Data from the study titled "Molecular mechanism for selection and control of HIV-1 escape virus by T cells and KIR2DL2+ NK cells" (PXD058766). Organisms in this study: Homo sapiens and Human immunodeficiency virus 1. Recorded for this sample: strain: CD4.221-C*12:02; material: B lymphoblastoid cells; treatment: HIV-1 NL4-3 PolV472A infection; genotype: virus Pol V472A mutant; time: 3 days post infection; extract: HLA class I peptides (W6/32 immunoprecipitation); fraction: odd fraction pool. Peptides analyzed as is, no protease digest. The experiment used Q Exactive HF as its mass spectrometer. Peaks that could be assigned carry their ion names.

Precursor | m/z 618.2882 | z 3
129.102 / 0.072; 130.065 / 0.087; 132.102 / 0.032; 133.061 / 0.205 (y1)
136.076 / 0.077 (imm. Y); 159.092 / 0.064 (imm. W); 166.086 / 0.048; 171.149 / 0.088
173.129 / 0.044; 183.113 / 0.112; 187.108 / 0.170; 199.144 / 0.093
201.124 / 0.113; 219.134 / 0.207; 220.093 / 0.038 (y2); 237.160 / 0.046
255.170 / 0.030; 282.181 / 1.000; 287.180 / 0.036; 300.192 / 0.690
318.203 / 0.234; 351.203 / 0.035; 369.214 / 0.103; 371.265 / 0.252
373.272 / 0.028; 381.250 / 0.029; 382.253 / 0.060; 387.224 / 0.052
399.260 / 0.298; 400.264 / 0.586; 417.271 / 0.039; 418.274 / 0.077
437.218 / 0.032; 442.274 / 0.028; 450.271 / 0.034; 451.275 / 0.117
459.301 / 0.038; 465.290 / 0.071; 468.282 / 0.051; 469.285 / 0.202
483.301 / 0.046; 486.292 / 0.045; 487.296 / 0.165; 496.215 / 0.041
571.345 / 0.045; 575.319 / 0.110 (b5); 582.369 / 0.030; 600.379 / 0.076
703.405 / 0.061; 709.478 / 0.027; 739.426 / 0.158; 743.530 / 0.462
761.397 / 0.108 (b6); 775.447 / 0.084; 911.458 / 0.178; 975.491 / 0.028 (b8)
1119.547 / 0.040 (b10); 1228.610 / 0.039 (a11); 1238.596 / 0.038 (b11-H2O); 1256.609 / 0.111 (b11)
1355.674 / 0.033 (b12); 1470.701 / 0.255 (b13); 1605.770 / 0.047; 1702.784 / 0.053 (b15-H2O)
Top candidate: KGEFIWVDGSHVDYSN
Conf.: strong
Also possible: none
Elemental formula: C84H117N21O27 | Error: -0.0 ppm | Source protein: Low affinity immunoglobulin epsilon Fc receptor (FCER2, P06734) | Protein positions: 229-244 | Observed mass: 1851.843 Da